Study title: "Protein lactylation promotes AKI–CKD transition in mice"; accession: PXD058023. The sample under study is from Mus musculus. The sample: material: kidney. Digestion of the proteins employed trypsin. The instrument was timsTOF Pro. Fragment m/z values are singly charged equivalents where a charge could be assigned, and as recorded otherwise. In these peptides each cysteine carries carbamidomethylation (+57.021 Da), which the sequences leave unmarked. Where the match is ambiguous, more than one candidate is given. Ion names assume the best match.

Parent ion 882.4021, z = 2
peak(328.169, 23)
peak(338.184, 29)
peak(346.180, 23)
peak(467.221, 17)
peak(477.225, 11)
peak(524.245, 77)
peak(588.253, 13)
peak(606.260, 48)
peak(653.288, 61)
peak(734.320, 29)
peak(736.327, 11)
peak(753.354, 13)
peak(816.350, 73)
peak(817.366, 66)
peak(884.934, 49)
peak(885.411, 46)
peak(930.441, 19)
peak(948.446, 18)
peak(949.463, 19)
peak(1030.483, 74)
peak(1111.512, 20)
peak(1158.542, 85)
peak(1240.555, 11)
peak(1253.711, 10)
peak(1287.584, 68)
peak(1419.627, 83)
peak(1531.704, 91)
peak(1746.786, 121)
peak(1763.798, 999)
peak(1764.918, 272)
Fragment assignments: 338.184 [y2]; 467.221 [y3]; 524.245 [y4]; 653.288 [y5]; 816.350 [y6]; 1030.483 [y7]; 1158.542 [y8]; 1287.584 [y9]; 1531.704 [y11]; 346.180 [b3]; 606.260 [b5]; 734.320 [b6]; 948.446 [b7]; 1111.512 [b8]; 1240.555 [b9]; 328.169 [b3-H2O]; 588.253 [b5-H2O]; 930.441 [b7-H2O]; 1763.798 [precursor]
Candidate: MTIMEQK(hib)YEGEYR
Conf.: 90%
PTMs: hydroxyisobutyrylation on K7
Monoisotopic mass: 1762.7906 Da
Precursor mass error: -0.5 ppm
Backbone bonds with an ion: 10 of 12
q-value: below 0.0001
Protein match: ATP-binding cassette sub-family D member 3 (Abcd3, P55096)
Observed mass: 1762.790 Da
Residues the ladder does not order: M1-T2, Y12-R13